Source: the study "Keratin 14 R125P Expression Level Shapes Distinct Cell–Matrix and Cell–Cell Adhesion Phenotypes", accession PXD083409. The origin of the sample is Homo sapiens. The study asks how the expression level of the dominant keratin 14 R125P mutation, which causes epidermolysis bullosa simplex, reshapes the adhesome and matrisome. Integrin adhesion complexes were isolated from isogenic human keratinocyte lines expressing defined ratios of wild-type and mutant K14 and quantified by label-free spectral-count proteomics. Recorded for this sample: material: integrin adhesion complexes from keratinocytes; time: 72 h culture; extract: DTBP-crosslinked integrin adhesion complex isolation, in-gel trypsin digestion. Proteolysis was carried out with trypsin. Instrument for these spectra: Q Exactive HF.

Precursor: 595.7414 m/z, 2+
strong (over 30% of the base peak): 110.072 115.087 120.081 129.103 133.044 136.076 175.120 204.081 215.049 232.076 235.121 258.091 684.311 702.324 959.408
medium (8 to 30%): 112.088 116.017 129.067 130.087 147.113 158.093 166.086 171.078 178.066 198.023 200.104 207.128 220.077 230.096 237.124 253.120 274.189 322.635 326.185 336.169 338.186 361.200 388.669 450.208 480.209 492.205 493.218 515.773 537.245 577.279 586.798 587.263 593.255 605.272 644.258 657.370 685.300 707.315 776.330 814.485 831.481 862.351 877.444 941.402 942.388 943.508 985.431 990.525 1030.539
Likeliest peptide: AC(cam)PC(cam)PHTNSF, probability 99%
PTMs: carbamidomethylation on C2 and carbamidomethylation on C4
Measured neutral mass: 1189.468 Da
Specificity: one end was not made by the enzyme
Fragment annotation: 110.072 is Imm-H | 120.081 is Imm-F | 133.044 is Imm-C(cam) | 166.086 is y1 | 204.081 is a2 | 232.076 is b2 | 253.120 is y2 | 336.169 is PHT internal | 480.209 is y8²⁺ | 492.205 is PC(cam)PH internal | 537.245 is PHTNS internal | 587.263 is y5-H2O | 593.255 is PC(cam)PHT internal | 605.272 is y5 | 684.311 is y6-H2O | 685.300 is y6-NH3 | 702.324 is y6 | 862.351 is y7 | 941.402 is y8-H2O | 942.388 is y8-NH3 | 959.408 is y8